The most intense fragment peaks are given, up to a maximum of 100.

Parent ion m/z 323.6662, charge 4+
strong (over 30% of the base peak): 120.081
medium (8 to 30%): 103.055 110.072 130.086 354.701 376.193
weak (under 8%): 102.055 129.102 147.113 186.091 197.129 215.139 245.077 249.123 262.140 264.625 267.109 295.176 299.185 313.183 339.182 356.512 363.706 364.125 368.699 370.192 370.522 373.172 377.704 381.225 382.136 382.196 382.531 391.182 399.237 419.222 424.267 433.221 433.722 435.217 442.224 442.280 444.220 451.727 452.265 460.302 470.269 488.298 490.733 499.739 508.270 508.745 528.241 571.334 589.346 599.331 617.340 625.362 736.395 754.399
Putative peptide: FELRAFHEDK, probability 0.99
Modifications: none
Formula: C59H86N16O17
Calculated monoisotopic mass: 1290.6357 Da
Explained intensity: 69%
Cleavages seen: 8 of 9
Protein match: PALM2-AKAP2 fusion protein (PALM2AKAP2, Q9Y2D5)
Residues: 410-419
Taxon: Homo sapiens
Observed mass: 1290.636 Da
Interpreted peaks: immonium F 120.08, immonium H 110.07, y1-NH3 130.09, y1-H2O 129.10, y1 147.11, y3-H2O 373.17, y8+++ 339.18, b5-H2O 599.33, y9+++ isotope 382.53, immonium E 102.06, b5 617.34, y2 262.14, y9+++ 382.20, y4++ 264.63, a2 249.12, internal ELR-H2O 381.23, y4 528.24, internal HE 267.11, internal LRAF 488.30, a5 589.35, y3 391.18, internal ELRA 470.27, internal ED 245.08, y8++ 508.27, internal ELR 399.24, internal HED 382.14, y7++ 451.73, internal HED-H2O 364.13

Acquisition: Derived from Homo sapiens. The digestion used trypsin. Fragmented using HCD.